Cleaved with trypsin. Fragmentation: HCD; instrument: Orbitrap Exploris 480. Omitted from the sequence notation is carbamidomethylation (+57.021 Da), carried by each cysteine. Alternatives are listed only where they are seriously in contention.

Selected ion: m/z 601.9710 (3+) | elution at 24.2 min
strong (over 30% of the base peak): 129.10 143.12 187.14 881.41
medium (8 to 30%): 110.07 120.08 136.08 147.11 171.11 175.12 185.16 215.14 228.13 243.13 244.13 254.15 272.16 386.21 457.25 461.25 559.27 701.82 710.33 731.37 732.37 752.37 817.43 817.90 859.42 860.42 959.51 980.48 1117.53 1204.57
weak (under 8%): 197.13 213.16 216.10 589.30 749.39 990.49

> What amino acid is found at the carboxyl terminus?
Arginine, i.e. R.

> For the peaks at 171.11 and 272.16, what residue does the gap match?
Here the gap is 101.05, a match for threonine (T) with its residue mass of 101.05.

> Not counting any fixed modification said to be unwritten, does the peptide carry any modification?
No.

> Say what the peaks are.
110.07 immonium H; 136.08 immonium Y; 143.12 a2; 171.11 b2; 175.12 y1; 187.14 IT-28 internal; 197.13 IT-18 internal; 215.14 IT internal; 216.10 NT internal; 228.13 IN internal; 254.15 b3-18; 272.16 b3; 461.25 y4; 559.27 y9^2+; 589.30 y5; 701.82 y12-17^2+; 710.33 y12^2+; 752.37 y6; 881.41 y7; 980.48 y8; 1117.53 y9; 1204.57 y10

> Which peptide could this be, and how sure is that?
GITINTSHVEYQTANR - very high

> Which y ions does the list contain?
y1, y4, y5, y6, y7, y8, y9, y10 and y12.

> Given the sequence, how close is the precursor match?
Compared with the calculated m/z (601.9710), the error amounts to 0.0 ppm.

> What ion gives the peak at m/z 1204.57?
m/z 1204.57, ion y10, the last 10 residues (SHVEYQTANR), charge 1+.

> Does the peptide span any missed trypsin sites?
No missed sites.